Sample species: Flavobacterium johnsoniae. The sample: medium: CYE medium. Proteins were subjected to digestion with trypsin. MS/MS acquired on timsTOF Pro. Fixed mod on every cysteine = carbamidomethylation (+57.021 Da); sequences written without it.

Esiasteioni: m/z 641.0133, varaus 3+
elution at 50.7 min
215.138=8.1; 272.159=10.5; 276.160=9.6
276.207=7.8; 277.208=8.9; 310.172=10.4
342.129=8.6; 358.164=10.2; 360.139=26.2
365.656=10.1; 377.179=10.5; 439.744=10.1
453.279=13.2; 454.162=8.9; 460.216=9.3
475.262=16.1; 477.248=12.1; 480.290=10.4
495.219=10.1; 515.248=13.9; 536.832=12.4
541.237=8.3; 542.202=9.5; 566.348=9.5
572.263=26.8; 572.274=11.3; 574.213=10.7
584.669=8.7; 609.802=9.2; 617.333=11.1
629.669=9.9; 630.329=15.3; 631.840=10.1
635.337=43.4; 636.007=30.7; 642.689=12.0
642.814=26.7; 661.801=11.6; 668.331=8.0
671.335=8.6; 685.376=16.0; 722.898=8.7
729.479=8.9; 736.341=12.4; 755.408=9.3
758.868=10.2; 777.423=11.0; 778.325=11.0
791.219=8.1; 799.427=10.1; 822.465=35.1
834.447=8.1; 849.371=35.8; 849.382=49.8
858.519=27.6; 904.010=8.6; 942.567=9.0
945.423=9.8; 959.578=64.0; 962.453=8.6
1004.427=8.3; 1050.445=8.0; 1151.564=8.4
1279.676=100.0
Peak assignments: y6 (729.479) | y7 +E (858.519) | y8 +T (959.578) | y8(2+) (480.290) | y9(2+) +I (536.832) | y13(2+) (722.898) | y15(2+) +KA (822.465) | y16(2+) +Y (904.010) | b4 (477.248) | b8 (849.371) | b9 +I (962.453) | y8-17 (942.567) | b4-17 (460.216) | b9-17 (945.423) | b14-17(2+) (758.868) | prec-17(3+) (635.337) | GIT internal (272.159) | TEE-18 internal (342.129) | TEE internal (360.139)
What it could be:
- NYKADAEGITEEVIIKK (prob. 90%)
Formula: C85H141N21O29 | Theoretical neutral mass: 1920.0204 Da | Mass error: -1.2 ppm | Bond coverage: 7 of 16